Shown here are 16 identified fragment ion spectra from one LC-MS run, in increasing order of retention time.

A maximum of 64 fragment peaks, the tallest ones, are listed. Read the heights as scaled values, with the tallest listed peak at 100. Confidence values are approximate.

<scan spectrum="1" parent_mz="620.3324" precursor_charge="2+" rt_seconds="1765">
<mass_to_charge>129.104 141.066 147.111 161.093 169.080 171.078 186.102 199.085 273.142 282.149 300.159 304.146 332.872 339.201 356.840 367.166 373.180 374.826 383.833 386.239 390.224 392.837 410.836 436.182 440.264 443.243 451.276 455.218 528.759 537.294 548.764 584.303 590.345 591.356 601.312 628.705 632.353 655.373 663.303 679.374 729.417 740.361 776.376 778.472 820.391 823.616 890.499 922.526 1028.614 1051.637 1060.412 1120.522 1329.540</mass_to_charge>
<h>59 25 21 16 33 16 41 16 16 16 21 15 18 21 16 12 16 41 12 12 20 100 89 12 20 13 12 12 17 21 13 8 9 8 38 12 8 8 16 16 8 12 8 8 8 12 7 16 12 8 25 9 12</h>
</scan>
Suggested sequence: TSESGKLFGSVK
Confidence: probable, 90%
Backbone bonds with an ion: 4 of 11; Residues whose order the peaks leave open: T1-E3, S4-G5, K6-L7, F8-V11
Fragment annotation: 147.11 = y1, 161.09 = a2, 171.08 = b2-H2O, 537.29 = y5, 778.47 = y7, 922.53 = y9

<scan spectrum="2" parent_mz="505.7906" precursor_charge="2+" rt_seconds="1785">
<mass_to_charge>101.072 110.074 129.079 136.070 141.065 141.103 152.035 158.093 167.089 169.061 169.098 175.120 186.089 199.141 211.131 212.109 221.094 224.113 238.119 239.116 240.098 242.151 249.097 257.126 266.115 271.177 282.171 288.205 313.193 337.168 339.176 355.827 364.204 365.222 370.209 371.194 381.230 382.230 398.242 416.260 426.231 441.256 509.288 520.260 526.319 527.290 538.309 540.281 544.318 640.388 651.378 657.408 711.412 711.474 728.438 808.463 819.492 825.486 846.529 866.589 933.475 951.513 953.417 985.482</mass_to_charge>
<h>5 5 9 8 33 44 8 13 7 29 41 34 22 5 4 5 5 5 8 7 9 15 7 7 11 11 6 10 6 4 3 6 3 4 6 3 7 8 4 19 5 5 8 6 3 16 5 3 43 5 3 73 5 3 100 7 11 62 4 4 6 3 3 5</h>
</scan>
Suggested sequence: ANPALQQLR
Confidence: confident, 99%
Backbone bonds with an ion: 7 of 8; Residues whose order the peaks leave open: A1-N2
Fragment annotation: 101.07 = Q immonium, 141.10 = internal-PA-CO, 158.09 = a2, 169.06 = b2-NH3, 169.10 = internal-PA, 175.12 = y1, 186.09 = b2, 242.15 = internal-LQ, 257.13 = internal-QQ, 266.12 = b3-NH3, 271.18 = y2-NH3, 288.21 = y2, 370.21 = internal-LQQ, 416.26 = y3, 527.29 = y4-NH3, 544.32 = y4, 640.39 = y5-NH3, 657.41 = y5, 711.41 = y6-NH3, 728.44 = y6, 808.46 = y7-NH3, 825.49 = y7

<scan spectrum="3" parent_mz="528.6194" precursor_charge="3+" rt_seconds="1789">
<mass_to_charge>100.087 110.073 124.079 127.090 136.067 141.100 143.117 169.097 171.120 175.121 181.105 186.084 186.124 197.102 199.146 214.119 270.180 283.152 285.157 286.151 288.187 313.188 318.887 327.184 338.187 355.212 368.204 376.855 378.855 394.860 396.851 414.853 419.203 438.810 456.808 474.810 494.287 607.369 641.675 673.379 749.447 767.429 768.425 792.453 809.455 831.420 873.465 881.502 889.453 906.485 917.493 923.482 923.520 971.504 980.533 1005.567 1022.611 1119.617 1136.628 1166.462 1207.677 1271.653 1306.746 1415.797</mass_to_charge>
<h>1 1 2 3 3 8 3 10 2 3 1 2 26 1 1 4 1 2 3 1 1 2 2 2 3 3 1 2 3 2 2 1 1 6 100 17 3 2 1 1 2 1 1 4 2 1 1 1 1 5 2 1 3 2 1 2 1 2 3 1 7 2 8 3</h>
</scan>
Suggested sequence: NVVANVNGQIRPM(ox)R
Confidence: probable, 90%
Backbone bonds with an ion: 5 of 13; Residues whose order the peaks leave open: N1-V2, A4-N7, G8-R11, P12-M13
Fragment annotation: 175.12 = y1, 186.12 = a2, 214.12 = b2, 313.19 = b3, 419.20 = y3, 873.47 = y7, 1136.63 = y10-CH4SO, 1271.65 = y11

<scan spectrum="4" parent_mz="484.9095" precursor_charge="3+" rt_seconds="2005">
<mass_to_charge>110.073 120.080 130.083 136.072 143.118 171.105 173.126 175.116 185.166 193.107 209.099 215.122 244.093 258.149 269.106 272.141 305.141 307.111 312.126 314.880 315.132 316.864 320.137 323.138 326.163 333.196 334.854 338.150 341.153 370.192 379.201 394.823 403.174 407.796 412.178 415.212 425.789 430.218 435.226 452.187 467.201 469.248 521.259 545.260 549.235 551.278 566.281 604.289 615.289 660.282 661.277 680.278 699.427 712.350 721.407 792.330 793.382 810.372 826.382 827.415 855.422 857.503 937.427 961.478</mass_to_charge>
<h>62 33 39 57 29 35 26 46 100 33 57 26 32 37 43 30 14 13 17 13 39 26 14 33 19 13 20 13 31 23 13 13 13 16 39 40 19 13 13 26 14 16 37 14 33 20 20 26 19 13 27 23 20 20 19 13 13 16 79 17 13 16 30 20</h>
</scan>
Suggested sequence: LVDGIEPNEAHMK
Confidence: probable, 90%
Backbone bonds with an ion: 3 of 12; Residues whose order the peaks leave open: L1-E6, P7-N8, E9-A10, H11-K13
Fragment annotation: 110.07 = H immonium, 185.17 = a2, 415.21 = y3, 615.29 = y5, 826.38 = y7, 937.43 = y8-H2O

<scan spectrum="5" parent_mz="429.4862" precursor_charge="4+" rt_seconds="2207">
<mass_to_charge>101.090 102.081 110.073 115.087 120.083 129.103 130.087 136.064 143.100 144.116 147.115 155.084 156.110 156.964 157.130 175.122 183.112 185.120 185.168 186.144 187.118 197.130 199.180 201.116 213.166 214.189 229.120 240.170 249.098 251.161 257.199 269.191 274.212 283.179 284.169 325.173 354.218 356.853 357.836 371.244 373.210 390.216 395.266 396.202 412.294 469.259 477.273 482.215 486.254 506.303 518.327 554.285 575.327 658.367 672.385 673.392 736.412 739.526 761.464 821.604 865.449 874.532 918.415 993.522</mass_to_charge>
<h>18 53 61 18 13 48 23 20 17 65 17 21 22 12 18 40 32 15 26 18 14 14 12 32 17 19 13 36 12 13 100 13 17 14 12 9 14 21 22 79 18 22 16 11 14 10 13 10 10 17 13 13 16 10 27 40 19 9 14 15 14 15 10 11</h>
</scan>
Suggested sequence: VLITAGGTHEHIDPVR
Confidence: probable, 90%
Backbone bonds with an ion: 4 of 15; Residues whose order the peaks leave open: V1-H9, H11-D13, P14-V15
Fragment annotation: 110.07 = H immonium, 175.12 = y1, 185.17 = a2, 354.22 = y3-NH3, 371.24 = y3, 736.41 = y6, 865.45 = y7

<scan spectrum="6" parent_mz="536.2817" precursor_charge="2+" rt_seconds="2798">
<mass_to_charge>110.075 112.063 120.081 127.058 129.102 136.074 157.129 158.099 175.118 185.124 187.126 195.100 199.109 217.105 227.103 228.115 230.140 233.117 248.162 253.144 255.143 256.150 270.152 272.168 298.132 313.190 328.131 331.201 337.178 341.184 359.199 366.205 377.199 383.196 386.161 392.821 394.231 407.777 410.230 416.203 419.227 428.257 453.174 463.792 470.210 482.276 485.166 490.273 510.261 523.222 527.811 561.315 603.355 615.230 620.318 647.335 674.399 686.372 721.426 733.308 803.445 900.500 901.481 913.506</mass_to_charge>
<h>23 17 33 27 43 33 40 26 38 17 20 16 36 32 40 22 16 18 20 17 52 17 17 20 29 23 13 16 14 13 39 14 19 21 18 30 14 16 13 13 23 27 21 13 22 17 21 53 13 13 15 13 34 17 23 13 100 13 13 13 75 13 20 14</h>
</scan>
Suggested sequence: GNPEAIAFPR
Confidence: confident, 99%
Backbone bonds with an ion: 7 of 9; Residues whose order the peaks leave open: G1-N2, A7-F8
Fragment annotation: 120.08 = F immonium, 175.12 = y1, 255.14 = y2-NH3, 272.17 = y2, 490.27 = y4, 603.36 = y5, 674.40 = y6, 803.45 = y7, 900.50 = y8

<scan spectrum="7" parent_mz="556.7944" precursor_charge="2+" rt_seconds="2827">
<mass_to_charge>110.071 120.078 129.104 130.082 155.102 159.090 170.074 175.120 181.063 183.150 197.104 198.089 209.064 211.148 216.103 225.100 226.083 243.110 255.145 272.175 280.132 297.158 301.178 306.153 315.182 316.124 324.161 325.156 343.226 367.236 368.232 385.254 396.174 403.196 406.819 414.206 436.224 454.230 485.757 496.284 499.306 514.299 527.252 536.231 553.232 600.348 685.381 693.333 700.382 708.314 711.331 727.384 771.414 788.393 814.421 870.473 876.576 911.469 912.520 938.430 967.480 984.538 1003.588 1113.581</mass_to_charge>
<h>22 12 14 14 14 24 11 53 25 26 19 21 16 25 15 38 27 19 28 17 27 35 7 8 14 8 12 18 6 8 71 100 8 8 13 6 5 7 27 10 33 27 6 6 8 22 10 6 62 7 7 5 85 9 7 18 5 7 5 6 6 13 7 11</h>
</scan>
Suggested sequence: QNVAWEPIR
Confidence: confident, 99%
Backbone bonds with an ion: 7 of 8; Residues whose order the peaks leave open: P7-I8
Fragment annotation: 159.09 = W immonium, 175.12 = y1, 225.10 = b2-H2O, 226.08 = b2-NH3, 243.11 = b2, 324.16 = b3-H2O, 325.16 = b3-NH3, 368.23 = y3-NH3, 385.25 = y3, 496.28 = y4-H2O, 514.30 = y4, 700.38 = y5, 771.41 = y6, 870.47 = y7, 984.54 = y8

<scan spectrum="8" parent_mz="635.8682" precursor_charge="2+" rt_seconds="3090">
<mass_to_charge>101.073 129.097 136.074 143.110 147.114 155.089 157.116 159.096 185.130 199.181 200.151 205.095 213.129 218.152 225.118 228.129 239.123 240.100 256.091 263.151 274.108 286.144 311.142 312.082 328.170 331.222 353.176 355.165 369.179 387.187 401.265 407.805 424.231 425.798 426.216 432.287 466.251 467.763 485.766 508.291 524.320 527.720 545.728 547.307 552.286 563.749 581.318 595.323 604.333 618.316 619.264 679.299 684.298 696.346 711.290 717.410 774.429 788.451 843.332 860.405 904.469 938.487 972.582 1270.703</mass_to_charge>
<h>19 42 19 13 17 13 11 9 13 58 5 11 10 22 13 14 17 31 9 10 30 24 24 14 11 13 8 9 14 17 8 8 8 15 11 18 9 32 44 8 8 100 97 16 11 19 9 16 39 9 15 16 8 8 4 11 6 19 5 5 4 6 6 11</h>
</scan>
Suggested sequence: LIQQAIGDTLAK
Confidence: confident, 99%
Backbone bonds with an ion: 7 of 11; Residues whose order the peaks leave open: L1-Q4, T9-L10
Fragment annotation: 147.11 = y1, 199.18 = a2, 218.15 = y2, 432.29 = y4, 547.31 = y5, 604.33 = y6, 717.41 = y7, 788.45 = y8

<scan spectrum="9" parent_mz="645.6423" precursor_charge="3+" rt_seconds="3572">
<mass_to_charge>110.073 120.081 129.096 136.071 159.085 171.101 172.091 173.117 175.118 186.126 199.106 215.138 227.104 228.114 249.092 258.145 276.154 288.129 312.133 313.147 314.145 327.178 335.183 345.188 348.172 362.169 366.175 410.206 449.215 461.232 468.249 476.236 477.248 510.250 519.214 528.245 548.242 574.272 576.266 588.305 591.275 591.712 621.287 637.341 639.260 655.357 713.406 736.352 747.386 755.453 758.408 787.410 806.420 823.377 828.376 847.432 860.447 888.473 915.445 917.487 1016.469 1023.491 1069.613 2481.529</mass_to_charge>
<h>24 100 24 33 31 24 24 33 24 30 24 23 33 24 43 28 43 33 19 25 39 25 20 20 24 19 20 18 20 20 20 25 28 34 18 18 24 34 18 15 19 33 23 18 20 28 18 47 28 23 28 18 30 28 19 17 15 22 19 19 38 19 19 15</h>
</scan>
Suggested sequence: M(ox)TVASATSFSLSPEYAEK
Confidence: probable, 90%
Backbone bonds with an ion: 6 of 17; Residues whose order the peaks leave open: M1-T2, V3-F9, S10-L11, P13-E14, Y15-A16, E17-K18
Fragment annotation: 120.08 = F immonium, 249.09 = b2, 258.15 = y2-H2O, 276.15 = y2, 510.25 = y4, 621.29 = y5-H2O, 736.35 = y6, 823.38 = y7, 1023.49 = y9

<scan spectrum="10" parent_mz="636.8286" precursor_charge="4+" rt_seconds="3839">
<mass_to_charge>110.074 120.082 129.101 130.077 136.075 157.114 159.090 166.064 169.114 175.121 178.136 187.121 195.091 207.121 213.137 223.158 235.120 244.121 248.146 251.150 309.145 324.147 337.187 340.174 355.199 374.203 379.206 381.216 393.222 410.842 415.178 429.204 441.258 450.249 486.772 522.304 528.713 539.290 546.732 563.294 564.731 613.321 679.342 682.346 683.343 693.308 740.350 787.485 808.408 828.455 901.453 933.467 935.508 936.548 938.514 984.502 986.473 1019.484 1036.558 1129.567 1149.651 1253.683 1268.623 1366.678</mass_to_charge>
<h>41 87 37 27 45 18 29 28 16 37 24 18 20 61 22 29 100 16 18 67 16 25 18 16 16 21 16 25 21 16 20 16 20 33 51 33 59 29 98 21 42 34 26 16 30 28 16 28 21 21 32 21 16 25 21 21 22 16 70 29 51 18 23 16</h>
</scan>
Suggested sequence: HIAAGYSFVNTPHITKQDLFER
Confidence: probable, 90%
Backbone bonds with an ion: 9 of 21; Residues whose order the peaks leave open: H1-I2, S7-H13, K16-Q17, D18-E21
Fragment annotation: 110.07 = H immonium, 120.08 = F immonium, 136.08 = Y immonium, 175.12 = y1, 223.16 = a2, 251.15 = b2, 340.17 = y5 2+, 393.22 = b4, 450.25 = b5, 613.32 = b6, 679.34 = y5, 682.35 = b7-H2O, 935.51 = y7, 1036.56 = y8, 1149.65 = y9

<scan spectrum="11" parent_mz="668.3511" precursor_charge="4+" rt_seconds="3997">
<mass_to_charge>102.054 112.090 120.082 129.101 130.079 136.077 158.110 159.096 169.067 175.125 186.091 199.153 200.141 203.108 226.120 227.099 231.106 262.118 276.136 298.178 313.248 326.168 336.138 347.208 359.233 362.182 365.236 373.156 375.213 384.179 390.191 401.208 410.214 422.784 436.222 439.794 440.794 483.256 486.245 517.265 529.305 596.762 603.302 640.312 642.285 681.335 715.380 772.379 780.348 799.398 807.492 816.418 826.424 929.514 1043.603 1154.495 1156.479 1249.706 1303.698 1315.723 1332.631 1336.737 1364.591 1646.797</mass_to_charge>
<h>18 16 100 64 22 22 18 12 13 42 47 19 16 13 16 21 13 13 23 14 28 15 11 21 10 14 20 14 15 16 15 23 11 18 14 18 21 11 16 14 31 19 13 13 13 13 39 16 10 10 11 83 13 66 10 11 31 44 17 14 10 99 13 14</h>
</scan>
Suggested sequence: GQFQIKPDPEVQGGFIITGEKPER
Confidence: probable, 90%
Backbone bonds with an ion: 7 of 23; Residues whose order the peaks leave open: G1-Q2, F3-Q12, G13-I16, G19-E20, P22-R24
Fragment annotation: 102.05 = E immonium, 120.08 = F immonium, 186.09 = b2, 262.12 = internal-GGF, 401.21 = y3, 529.31 = y4, 715.38 = y6, 799.40 = y7-NH3, 816.42 = y7, 929.51 = y8, 1303.70 = y12

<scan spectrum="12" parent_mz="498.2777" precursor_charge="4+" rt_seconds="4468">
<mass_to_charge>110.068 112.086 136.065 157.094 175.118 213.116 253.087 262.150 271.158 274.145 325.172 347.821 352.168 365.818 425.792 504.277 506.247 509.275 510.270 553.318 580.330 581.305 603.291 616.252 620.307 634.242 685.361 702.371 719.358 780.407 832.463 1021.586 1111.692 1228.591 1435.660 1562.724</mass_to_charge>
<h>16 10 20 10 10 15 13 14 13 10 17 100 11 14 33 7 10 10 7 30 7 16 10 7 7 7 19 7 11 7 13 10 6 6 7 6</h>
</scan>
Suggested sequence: NRAPAAIVLDHIVPNFSR
Confidence: probable, 90%
Backbone bonds with an ion: 7 of 17; Residues whose order the peaks leave open: N1-A5, I7-D10, I12-V13, P14-F16
Fragment annotation: 110.07 = H immonium, 112.09 = R-NH3 immonium, 175.12 = y1, 262.15 = y2, 510.27 = b5, 553.32 = a6, 581.31 = b6, 603.29 = y5-NH3, 620.31 = y5, 832.46 = y7, 1021.59 = b10

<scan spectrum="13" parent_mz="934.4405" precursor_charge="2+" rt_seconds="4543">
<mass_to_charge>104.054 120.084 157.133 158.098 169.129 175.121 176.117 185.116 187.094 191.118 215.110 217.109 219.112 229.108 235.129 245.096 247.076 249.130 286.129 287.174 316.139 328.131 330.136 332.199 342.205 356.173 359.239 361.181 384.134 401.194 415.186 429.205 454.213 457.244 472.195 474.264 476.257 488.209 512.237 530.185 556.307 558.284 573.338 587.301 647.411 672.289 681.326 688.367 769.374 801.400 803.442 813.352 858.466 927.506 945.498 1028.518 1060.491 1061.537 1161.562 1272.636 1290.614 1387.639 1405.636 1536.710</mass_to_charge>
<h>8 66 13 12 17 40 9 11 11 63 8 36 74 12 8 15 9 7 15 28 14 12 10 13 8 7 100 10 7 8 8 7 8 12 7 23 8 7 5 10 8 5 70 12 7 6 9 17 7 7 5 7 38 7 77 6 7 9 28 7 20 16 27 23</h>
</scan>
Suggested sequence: FAIMDETDSGLDVDALR
Confidence: confident, 99%
Backbone bonds with an ion: 12 of 16; Residues whose order the peaks leave open: F1-A2, T7-D8, G10-L11, A15-L16
Fragment annotation: 104.05 = M immonium, 175.12 = y1, 191.12 = a2, 219.11 = b2, 247.08 = internal-MD, 332.20 = b3, 359.24 = y3, 457.24 = y4-NH3, 474.26 = y4, 556.31 = y5-NH3, 573.34 = y5, 688.37 = y6, 858.47 = y8, 927.51 = y9-H2O, 945.50 = y9, 1161.56 = y11, 1290.61 = y12, 1387.64 = y13-H2O, 1405.64 = y13, 1536.71 = y14

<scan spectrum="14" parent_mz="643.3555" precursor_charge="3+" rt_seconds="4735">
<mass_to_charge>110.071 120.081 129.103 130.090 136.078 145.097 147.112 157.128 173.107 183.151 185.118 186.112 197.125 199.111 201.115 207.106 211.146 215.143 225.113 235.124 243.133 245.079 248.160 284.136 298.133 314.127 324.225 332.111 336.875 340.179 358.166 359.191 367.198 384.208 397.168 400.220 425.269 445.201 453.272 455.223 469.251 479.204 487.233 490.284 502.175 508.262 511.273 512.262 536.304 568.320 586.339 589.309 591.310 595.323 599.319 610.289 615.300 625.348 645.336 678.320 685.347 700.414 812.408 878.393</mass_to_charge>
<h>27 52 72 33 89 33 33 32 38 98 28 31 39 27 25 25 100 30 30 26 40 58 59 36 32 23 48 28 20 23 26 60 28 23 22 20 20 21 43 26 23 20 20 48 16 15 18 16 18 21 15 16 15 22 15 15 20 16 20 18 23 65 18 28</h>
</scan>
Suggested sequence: LSDELGAGSITALPIIETK
Confidence: probable, 90%
Backbone bonds with an ion: 6 of 18; Residues whose order the peaks leave open: L1-E4, L5-G6, A7-L13, P14-I15, I16-E17
Fragment annotation: 129.10 = y1-H2O, 147.11 = y1, 248.16 = y2, 359.19 = y3-H2O, 445.20 = b4, 490.28 = y4, 586.34 = y5-NH3, 615.30 = b6, 700.41 = y6

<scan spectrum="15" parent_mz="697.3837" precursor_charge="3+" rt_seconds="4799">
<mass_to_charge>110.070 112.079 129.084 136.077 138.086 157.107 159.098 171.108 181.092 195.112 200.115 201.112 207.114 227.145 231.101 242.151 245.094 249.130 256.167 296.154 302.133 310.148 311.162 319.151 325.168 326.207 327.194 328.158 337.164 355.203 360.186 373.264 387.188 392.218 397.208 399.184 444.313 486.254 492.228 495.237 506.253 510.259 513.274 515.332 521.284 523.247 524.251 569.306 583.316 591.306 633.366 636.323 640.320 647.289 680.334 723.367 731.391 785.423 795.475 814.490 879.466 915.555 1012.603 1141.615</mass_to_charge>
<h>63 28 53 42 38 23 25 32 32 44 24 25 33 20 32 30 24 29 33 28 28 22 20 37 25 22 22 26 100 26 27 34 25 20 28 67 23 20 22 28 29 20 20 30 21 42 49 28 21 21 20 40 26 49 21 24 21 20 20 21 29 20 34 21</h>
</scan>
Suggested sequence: AQHWLSVGAQPTEAVAALLK
Confidence: probable, 90%
Backbone bonds with an ion: 8 of 19; Residues whose order the peaks leave open: A1-H3, V7-Q10, E13-A16, A17-K20
Fragment annotation: 110.07 = H immonium, 242.15 = internal-AVA, 256.17 = internal-AAL, 302.13 = internal-TEA, 310.15 = b5-NH3 2+, 319.15 = b3-H2O, 337.16 = b3, 444.31 = y4, 523.25 = b4, 636.32 = b5, 723.37 = b6, 814.49 = y8, 915.56 = y9, 1012.60 = y10

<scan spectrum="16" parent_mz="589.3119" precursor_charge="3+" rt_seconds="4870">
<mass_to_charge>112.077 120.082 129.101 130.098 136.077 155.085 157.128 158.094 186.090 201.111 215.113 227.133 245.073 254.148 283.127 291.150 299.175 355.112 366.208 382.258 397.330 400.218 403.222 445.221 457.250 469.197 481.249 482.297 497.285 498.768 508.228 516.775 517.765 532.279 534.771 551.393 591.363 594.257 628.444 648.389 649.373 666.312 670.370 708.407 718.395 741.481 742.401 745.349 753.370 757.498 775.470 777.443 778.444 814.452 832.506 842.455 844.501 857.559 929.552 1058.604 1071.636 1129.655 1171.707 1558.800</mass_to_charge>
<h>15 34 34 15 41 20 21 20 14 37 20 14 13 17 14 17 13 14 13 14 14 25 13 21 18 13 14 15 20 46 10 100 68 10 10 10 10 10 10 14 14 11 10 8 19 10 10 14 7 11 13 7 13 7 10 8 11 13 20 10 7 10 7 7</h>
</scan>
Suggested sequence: NALDAASLAYQGFGVLR
Confidence: probable, 90%
Backbone bonds with an ion: 4 of 16; Residues whose order the peaks leave open: N1-A2, D4-Q11, F13-R17
Fragment annotation: 120.08 = F immonium, 136.08 = Y immonium, 158.09 = a2, 186.09 = b2, 299.18 = b3, 591.36 = y5, 648.39 = y6

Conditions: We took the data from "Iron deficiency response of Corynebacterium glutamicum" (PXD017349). The analysed material came from Corynebacterium glutamicum ATCC 13032. The study examines how the soil bacterium Corynebacterium glutamicum adjusts its proteome to iron limitation during growth in glucose minimal medium. Wild-type cells were grown with regular (36 µM) or low (1 µM) iron in biological triplicates, with technical replicates, and harvested in late exponential phase. They were analysed by shotgun nanoLC-MS/MS and SWATH-MS quantification. Proteins were proteolysed with trypsin. Mass spectrometer: TripleTOF 6600.